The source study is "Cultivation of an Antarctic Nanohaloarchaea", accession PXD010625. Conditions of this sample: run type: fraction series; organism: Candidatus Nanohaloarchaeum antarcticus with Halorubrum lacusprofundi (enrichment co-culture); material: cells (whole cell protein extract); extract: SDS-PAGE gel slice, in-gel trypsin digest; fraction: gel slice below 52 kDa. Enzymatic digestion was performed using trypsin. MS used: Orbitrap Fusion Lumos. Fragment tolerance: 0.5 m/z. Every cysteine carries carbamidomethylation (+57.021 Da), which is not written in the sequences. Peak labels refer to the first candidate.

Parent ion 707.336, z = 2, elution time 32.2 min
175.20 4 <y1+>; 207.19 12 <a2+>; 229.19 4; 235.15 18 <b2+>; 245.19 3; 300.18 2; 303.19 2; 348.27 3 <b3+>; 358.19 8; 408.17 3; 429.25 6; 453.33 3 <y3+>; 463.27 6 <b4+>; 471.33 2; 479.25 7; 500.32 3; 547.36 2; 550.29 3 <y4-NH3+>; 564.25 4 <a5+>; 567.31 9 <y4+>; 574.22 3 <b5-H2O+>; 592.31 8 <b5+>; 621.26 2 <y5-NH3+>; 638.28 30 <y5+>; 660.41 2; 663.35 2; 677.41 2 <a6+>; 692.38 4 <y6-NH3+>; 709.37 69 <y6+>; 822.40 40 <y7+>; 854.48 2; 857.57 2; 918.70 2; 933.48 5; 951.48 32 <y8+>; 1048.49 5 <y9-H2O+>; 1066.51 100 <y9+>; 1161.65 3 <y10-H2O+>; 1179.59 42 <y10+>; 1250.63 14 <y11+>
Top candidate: YAIDEIAANYDR
How sure: 99%
Alternatives: none
Formula: C62H92N16O22
Calculated mass: 1412.6572 Da
Matched intensity: 88%
Cleavages seen: 10 of 11
Precursor neutral mass: 1412.657 Da
Order taken from the database: Y10-D11